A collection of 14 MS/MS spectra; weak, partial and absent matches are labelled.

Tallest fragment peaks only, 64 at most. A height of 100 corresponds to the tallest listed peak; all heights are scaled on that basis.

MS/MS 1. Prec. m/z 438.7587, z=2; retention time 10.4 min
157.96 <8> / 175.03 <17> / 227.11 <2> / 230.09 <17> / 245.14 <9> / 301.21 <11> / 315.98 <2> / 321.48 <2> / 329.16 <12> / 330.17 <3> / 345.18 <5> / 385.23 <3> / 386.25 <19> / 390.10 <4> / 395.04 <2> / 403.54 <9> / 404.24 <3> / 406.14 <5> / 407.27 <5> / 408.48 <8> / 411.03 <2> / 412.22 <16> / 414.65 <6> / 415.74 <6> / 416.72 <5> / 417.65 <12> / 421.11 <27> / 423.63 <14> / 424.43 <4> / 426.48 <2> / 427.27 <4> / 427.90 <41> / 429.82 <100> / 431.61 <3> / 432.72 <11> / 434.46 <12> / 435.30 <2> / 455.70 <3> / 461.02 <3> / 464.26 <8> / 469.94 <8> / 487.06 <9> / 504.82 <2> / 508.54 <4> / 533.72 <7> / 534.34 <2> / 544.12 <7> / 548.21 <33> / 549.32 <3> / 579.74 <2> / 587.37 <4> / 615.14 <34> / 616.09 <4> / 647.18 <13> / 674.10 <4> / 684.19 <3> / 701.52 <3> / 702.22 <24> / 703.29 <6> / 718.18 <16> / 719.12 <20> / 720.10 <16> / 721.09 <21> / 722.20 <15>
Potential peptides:
* (tmt)-VSAGASR, moderate, 70%
Observed mass: 875.503 Da
Assigned peaks:
y1-NH3 157.96
y1 175.03
a1 301.21
b1 329.16
y4 390.10
p-H2O 2+ 429.82
b3 487.06
b4 544.12
y6 548.21
y6 isotope 549.32
b5 615.14
b5 isotope 616.09
b6-H2O 684.19
b6 702.22
b6 isotope 703.29

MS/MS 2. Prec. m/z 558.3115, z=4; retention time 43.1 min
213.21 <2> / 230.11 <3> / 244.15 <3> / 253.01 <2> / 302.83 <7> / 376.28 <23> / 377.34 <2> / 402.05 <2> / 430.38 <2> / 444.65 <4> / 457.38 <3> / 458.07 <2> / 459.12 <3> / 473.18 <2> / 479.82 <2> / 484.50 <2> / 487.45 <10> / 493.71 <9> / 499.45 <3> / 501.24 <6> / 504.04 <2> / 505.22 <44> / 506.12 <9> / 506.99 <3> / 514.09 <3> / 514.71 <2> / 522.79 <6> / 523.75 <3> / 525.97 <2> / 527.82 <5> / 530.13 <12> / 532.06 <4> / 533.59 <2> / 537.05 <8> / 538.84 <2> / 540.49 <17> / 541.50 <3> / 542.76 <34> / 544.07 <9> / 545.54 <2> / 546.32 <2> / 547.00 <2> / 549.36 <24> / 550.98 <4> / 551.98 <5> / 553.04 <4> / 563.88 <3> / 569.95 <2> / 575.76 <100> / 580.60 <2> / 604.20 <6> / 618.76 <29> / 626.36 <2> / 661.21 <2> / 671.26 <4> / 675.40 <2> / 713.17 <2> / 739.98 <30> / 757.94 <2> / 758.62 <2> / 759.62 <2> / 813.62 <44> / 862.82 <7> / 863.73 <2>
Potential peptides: no confident match
Observed mass: 2229.217 Da

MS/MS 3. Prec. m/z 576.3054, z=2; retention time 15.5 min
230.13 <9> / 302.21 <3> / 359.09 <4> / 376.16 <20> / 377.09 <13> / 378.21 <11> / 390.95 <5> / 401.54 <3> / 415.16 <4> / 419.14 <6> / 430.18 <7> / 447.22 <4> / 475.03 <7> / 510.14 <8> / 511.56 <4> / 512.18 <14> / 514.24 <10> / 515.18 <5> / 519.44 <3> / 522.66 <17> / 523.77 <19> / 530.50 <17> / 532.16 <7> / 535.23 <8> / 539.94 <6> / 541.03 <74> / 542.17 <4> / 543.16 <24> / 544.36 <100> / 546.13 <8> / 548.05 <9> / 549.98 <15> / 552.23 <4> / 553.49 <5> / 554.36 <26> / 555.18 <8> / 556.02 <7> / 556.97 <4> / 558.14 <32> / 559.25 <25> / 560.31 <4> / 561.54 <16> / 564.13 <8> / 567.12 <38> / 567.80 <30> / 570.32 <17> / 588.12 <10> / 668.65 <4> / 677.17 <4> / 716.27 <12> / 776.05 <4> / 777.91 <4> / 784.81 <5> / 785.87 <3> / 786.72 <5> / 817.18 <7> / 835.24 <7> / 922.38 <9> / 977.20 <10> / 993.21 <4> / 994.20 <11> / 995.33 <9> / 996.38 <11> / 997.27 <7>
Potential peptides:
* (tmt)-SGTLQTC(cam)R, strong, 95%
Bonds covered: 5 of 7 | From protein: CWF19-like protein 2 (Cwf19l2, Q8BG79) | Observed mass: 1150.596 Da
Assigned peaks:
a3 447.22
b3 475.03
y4-H2O 546.13
y4 564.13
p-H2O 2+ 567.12
b4 588.12
y5 677.17
b5 716.27
y7 835.24
b7 977.20

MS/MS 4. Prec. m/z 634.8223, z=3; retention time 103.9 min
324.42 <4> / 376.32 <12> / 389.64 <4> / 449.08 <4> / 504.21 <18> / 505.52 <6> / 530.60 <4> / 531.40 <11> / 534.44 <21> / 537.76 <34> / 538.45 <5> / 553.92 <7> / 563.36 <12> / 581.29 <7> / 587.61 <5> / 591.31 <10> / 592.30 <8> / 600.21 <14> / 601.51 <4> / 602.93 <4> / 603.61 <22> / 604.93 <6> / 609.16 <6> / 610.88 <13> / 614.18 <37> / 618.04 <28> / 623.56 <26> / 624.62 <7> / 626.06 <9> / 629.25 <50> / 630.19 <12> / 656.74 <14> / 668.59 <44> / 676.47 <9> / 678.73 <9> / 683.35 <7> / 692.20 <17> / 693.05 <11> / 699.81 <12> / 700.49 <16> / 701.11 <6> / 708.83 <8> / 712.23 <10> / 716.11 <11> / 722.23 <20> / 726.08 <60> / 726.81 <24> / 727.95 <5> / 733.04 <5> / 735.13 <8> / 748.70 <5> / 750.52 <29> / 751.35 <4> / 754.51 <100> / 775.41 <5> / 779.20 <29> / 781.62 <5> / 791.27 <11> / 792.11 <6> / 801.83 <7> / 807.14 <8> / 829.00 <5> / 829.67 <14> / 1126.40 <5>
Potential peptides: unidentified
Observed mass: 1901.445 Da

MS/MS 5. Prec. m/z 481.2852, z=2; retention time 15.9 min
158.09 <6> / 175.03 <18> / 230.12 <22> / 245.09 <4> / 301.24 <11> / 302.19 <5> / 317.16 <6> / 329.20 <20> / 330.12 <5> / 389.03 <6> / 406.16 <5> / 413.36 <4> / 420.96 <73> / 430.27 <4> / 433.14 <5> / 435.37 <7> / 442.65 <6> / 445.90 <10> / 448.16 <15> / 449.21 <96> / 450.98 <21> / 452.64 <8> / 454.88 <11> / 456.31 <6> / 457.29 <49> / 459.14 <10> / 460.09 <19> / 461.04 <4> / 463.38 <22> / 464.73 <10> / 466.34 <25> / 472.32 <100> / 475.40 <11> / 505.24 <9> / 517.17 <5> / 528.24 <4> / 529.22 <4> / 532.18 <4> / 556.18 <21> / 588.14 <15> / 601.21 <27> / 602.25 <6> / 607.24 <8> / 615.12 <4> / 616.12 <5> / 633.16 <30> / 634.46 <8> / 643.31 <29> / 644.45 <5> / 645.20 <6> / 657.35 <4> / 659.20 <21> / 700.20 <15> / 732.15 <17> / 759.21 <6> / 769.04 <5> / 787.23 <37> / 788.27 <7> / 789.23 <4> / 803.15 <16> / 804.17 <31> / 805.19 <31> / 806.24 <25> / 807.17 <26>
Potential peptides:
* (tmt)-VQVSGSR, moderate, 80%
Observed mass: 960.556 Da
Assigned peaks:
y1 175.03
y2-NH3 245.09
a1 301.24
y6 2+ 317.16
b1 329.20
y4-NH3 389.03
y4 406.16
b2 457.29
p-H2O 2+ 472.32
y5 505.24
a3 528.24
b3 556.18
y6-NH3 616.12
y6 633.16
b4 643.31
b4 isotope 644.45
b5 700.20
b6 787.23
b6 isotope 788.27

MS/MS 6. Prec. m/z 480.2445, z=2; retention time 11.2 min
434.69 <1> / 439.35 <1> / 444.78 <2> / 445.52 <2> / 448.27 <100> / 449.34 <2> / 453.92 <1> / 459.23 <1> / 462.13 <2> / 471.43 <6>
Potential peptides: no peptide assigned
Observed mass: 958.474 Da

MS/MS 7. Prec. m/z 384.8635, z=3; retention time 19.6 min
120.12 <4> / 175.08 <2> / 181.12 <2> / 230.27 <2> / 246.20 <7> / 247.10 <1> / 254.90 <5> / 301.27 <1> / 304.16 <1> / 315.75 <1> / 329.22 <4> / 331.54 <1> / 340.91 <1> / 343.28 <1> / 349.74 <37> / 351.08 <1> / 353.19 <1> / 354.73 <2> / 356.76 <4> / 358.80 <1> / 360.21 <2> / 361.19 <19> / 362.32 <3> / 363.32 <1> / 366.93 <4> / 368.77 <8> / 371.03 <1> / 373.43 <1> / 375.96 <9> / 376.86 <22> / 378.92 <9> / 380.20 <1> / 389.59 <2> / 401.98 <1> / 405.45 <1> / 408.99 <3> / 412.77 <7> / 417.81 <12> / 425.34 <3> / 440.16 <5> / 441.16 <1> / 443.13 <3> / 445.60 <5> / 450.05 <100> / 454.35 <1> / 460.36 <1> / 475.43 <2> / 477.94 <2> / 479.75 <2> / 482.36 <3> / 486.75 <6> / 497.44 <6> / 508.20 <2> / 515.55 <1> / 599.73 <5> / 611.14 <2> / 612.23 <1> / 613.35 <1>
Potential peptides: no reliable match
Observed mass: 1151.569 Da

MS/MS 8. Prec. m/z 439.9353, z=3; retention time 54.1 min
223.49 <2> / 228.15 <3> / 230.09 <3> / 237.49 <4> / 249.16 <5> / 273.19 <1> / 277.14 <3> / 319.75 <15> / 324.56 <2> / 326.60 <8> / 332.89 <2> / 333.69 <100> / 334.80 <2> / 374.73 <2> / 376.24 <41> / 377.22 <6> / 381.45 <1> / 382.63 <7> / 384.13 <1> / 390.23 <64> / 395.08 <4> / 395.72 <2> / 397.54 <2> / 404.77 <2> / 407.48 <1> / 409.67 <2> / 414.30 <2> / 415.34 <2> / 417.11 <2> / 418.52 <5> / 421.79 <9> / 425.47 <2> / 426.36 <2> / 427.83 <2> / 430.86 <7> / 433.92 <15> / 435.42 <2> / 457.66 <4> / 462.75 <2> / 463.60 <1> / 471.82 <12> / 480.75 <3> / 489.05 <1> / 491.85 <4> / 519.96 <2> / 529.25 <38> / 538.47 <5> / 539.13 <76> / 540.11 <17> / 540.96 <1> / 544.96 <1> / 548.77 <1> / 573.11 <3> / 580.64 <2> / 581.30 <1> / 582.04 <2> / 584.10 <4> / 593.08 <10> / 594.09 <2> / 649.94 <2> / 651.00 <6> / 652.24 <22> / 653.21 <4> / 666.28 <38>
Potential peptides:
* (tmt)-LGEHLYK(tmt), weak, 45%
Observed mass: 1316.784 Da
Assigned peaks:
b4 2+ 333.69
y1 376.24
y1 isotope 377.22
b5 2+ 390.23
p-H2O 3+ 433.92
b6 2+ 471.82
b3 529.25
y2 539.13
y2 isotope 540.11
y3 652.24
y3 isotope 653.21
b4 666.28

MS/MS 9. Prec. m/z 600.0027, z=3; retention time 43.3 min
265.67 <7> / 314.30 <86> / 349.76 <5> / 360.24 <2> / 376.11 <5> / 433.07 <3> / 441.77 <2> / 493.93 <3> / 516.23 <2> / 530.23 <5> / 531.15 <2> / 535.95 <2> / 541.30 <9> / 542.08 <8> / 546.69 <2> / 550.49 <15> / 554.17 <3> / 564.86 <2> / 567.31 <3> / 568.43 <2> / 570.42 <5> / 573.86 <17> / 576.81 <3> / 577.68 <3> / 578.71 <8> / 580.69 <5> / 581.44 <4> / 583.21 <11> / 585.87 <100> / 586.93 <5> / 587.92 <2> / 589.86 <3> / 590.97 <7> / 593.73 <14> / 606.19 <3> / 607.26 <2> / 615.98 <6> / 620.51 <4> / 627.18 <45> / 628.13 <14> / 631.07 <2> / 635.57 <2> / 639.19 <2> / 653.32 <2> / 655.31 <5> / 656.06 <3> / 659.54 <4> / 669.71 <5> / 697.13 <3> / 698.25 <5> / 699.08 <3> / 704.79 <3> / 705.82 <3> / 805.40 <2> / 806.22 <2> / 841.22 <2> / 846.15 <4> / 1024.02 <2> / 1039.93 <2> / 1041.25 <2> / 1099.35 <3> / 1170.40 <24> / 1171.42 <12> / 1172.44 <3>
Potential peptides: unidentified
Observed mass: 1796.986 Da

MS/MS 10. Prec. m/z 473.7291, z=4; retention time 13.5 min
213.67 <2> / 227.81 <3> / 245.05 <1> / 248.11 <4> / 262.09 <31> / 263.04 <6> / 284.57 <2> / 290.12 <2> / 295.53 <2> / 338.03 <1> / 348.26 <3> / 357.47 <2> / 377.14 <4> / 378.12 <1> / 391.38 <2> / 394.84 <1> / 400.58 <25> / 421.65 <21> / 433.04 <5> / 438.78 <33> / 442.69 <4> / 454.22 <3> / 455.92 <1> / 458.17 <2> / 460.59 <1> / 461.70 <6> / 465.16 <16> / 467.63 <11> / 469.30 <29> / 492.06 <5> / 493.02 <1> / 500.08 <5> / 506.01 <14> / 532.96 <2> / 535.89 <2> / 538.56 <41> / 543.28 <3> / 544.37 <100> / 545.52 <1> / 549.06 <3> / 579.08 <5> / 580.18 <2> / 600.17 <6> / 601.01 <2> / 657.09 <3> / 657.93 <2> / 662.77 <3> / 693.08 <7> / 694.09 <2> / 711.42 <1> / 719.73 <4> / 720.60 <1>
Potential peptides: no confident match
Observed mass: 1890.887 Da

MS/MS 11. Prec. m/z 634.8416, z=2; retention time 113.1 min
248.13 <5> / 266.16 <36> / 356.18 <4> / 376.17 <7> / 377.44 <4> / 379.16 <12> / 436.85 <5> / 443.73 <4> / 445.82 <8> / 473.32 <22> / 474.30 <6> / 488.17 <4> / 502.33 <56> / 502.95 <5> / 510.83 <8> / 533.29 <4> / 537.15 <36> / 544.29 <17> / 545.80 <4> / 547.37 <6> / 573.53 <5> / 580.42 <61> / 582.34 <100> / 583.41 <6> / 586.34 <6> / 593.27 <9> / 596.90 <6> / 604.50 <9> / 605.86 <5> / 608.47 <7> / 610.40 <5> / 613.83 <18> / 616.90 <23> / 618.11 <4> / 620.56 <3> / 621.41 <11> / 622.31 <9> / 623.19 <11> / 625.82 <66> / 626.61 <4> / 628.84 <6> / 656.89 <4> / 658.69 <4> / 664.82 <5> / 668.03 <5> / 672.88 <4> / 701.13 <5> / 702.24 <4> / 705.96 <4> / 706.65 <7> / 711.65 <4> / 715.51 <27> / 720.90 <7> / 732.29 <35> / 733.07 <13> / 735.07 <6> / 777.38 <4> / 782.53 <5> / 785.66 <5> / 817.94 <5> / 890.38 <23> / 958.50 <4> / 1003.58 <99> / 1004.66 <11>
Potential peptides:
* (tmt)-FAVETLIC(cam)S, moderate, 75%
Observed mass: 1267.669 Da
Assigned peaks:
y2-H2O 248.13
y2 266.16
y3 379.16
b3 547.37
y5 593.27
p-H2O 2+ 625.82
b5 777.38
b6 890.38
b7 1003.58
b7 isotope 1004.66

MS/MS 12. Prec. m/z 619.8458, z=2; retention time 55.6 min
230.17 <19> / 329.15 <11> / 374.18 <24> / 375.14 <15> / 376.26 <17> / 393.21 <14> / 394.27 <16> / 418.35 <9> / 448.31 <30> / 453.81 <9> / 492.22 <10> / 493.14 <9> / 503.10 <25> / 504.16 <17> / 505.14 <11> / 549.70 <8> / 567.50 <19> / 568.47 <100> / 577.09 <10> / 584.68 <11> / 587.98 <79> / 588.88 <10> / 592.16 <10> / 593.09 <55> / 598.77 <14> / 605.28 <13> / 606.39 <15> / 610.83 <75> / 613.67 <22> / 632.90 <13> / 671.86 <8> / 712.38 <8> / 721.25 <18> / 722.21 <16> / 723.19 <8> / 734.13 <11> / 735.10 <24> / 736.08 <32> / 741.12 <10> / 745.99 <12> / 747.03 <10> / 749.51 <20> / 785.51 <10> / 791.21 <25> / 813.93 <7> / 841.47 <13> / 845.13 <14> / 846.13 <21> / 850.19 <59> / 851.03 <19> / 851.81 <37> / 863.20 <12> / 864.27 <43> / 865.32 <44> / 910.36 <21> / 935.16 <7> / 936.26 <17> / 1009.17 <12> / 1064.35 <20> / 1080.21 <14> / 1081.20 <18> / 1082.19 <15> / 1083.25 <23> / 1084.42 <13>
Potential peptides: no peptide assigned
Observed mass: 1237.677 Da

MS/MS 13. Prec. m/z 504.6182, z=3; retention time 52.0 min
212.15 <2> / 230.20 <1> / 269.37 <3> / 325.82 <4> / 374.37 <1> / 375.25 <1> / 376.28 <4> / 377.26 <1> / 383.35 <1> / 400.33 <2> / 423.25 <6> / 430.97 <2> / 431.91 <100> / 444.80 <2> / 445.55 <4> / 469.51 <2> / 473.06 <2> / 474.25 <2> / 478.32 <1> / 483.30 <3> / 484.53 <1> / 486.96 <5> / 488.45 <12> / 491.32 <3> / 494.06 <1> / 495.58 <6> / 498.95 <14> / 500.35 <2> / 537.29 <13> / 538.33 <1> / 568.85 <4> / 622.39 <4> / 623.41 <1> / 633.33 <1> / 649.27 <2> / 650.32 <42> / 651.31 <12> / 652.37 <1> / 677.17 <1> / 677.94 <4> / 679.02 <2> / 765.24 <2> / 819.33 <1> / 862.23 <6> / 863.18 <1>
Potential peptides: unidentified
Observed mass: 1510.833 Da

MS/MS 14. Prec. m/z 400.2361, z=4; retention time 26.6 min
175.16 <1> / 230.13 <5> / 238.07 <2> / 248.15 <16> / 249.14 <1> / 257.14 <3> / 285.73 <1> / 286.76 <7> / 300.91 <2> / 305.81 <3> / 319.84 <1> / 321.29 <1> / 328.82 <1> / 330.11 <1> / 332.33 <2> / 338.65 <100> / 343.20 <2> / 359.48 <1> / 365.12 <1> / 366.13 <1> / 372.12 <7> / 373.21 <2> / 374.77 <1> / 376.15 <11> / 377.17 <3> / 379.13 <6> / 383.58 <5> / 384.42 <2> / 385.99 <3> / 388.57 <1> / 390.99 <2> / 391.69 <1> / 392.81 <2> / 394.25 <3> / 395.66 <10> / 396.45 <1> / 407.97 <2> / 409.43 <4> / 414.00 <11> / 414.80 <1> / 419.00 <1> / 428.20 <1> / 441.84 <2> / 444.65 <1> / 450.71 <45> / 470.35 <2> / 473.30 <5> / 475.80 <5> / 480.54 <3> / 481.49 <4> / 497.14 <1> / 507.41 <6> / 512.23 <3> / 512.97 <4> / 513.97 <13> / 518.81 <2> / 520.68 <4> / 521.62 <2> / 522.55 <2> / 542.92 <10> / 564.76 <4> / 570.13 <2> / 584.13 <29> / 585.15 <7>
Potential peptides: unknown
Observed mass: 1596.915 Da

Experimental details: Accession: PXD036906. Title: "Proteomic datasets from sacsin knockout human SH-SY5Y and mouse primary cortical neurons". The material is from Mus musculus. The protein sample was treated with trypsin for digestion. Dissociation method: CID. Fragment m/z values are accurate only to about 0.5.